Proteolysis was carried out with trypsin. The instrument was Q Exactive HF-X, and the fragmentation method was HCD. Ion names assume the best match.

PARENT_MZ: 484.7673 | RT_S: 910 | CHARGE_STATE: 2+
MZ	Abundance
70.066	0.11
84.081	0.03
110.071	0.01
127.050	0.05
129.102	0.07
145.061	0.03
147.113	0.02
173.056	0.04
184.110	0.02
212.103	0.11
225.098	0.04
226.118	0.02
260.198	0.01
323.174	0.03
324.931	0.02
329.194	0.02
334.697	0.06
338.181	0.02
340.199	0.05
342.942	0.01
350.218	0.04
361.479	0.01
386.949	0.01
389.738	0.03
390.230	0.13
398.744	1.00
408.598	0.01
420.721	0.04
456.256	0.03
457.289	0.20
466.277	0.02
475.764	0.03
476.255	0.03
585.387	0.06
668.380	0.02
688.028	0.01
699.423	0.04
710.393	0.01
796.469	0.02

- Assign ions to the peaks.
  immonium P 70.066, immonium K-17 84.081, y1-18 129.102, a2 145.061, y1 147.113, b2 173.056, int(PN-28) 184.110, int(PN) 212.103, int(PNK) 340.199, y6^2 350.218, y7-17^2 390.230, y7^2 398.744, y8^2 456.256, y4 457.289, p-18^2 475.764, p-17^2 476.255, y5 585.387, y6 699.423

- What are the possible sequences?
  - GDPNKPRGK (99%)